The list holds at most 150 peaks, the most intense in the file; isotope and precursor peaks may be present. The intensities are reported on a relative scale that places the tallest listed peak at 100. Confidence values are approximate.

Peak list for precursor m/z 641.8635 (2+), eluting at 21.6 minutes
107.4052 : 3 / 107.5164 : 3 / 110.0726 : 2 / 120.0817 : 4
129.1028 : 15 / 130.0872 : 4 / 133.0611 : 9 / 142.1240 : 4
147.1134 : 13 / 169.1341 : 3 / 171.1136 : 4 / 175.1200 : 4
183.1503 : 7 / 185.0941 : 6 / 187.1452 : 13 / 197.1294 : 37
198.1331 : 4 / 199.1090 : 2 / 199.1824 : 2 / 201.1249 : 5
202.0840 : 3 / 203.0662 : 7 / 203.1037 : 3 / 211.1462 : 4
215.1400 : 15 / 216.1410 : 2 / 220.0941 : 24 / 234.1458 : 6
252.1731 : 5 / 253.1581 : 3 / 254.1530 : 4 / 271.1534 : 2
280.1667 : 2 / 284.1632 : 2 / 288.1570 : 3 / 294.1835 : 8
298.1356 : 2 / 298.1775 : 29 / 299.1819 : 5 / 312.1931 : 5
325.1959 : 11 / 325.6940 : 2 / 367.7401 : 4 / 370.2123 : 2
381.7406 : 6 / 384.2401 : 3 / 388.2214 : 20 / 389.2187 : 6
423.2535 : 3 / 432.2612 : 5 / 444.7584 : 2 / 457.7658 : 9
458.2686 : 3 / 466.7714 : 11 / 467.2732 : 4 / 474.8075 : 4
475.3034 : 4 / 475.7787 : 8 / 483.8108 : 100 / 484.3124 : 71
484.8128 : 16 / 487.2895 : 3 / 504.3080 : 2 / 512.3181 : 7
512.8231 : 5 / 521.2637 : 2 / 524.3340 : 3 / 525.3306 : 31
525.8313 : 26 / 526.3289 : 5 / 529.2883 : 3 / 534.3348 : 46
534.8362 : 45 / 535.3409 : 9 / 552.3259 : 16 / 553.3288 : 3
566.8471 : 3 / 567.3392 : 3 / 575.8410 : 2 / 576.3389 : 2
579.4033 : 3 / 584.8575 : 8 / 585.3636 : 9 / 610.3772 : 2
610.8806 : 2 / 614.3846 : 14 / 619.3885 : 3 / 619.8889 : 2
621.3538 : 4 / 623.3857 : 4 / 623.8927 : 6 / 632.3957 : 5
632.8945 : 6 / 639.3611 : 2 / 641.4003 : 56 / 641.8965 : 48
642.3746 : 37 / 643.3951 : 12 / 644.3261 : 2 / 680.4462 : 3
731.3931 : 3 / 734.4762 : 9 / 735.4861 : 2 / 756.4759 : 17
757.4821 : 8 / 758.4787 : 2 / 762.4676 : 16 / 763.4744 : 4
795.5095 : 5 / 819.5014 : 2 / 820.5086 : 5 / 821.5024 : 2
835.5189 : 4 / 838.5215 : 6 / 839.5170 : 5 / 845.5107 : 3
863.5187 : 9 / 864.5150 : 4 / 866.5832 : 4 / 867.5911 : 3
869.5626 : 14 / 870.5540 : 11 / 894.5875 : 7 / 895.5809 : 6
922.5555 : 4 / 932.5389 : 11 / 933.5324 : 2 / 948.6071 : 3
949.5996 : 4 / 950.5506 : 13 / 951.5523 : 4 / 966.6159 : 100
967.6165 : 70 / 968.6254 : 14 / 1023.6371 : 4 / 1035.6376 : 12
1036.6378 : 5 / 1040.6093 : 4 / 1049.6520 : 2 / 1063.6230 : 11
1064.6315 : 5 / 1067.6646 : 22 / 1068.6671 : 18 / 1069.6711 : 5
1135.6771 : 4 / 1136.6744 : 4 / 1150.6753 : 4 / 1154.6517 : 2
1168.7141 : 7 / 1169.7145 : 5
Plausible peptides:
1) GGRIPAPITSLSN (confidence 0.99)
Chemical formula: C55H95N17O18 | Monoisotopic mass: 1281.7041 Da | Mass error: +6.5 ppm | Share of listed intensity explained: 16% | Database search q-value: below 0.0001 | Source protein: UPF0210 protein DEACI_1811 (DEACI_1811, A0A8S0W2Z5) | Residues: 443-455 | Species: Acididesulfobacillus acetoxydans | Order not fixed by the main ion series: G1-R3, P5-A6
Matched peaks: 133.0611 y1; 220.0941 y2; 521.2637 y5; 731.3931 y7; 271.1534 b3; 384.2401 b4; 552.3259 b6; 325.1959 b7 2+; 762.4676 b8; 381.7406 b8 2+; 863.5187 b9; 432.2612 b9 2+; 950.5506 b10; 475.7787 b10 2+; 1063.6230 b11; 1150.6753 b12; 575.8410 b12 2+; 202.0840 y2-H2O; 203.0662 y2-NH3; 845.5107 b9-H2O; 423.2535 b9-H2O 2+; 932.5389 b10-H2O; 466.7714 b10-H2O 2+; 524.3340 a6; 734.4762 a8; 835.5189 a9; 922.5555 a10; 1035.6376 a11; 325.6940 b7 2+ isotope; 467.2732 b10-H2O 2+ isotope; 553.3288 b6 isotope; 576.3389 b12 2+ isotope; 735.4861 a8 isotope; 763.4744 b8 isotope; 864.5150 b9 isotope; 951.5523 b10 isotope; 1036.6378 a11 isotope; 1064.6315 b11 isotope
Likely also present: LTTPLIRVPGSK [z=2] - 147.1134 y1; 215.1400 b2; 234.1458 y2; 388.2214 y4; 487.2895 y5; 526.3289 b5; 643.3951 y6; 756.4759 y7; 795.5095 b7; 869.5626 y8; 894.5875 b8; 966.6159 y9; 1067.6646 y10; 1168.7141 y11

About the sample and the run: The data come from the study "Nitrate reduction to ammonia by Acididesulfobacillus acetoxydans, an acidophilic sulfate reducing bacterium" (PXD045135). Sample source (organism): Acididesulfobacillus acetoxydans. Conditions of this sample: strain: DSM 29876; material: cells; medium: anoxic basal medium with glycerol and yeast extract; time: mid-exponential phase; treatment: nitrate as electron acceptor (20 mM nitrate). Proteins were proteolysed with trypsin. How were the spectra acquired? On Orbitrap Exploris 480, using HCD.